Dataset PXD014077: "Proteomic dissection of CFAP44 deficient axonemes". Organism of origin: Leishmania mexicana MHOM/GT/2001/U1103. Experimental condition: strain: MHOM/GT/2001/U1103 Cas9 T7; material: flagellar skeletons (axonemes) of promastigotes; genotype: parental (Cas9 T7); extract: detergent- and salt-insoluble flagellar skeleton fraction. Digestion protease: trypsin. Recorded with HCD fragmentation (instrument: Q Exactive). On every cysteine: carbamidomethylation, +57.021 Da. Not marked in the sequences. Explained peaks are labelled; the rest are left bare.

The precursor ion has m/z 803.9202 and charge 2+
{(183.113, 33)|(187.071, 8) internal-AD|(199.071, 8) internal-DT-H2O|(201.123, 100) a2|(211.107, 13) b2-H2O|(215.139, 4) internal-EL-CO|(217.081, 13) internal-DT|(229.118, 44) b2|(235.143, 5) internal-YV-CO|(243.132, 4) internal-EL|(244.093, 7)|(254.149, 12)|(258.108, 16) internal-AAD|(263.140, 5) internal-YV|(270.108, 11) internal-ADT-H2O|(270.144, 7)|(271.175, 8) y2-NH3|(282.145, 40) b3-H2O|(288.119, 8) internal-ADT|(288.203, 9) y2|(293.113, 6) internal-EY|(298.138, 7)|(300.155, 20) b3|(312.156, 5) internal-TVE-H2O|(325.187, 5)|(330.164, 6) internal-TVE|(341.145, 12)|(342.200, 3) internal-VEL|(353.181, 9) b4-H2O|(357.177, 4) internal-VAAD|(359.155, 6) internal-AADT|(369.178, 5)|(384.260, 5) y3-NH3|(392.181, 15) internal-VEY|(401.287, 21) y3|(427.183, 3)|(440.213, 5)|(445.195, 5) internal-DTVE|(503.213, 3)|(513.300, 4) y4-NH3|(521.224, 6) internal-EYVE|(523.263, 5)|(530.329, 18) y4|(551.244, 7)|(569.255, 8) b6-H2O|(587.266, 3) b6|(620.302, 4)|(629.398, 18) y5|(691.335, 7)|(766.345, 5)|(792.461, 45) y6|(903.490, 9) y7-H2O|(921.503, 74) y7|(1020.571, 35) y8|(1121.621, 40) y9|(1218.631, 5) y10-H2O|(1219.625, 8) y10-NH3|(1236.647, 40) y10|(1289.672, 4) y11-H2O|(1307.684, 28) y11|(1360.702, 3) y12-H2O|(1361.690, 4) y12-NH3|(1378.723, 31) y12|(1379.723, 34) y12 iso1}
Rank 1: EVAADTVEYVELLR
Match confidence: confident
Mods: none
Elemental formula: C71H115N17O25
Mass error: +0.5 ppm
Backbone bonds with an ion: 11 of 13
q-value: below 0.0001
Organism: Leishmania mexicana
Order taken from the database: E1-V2, L13-R14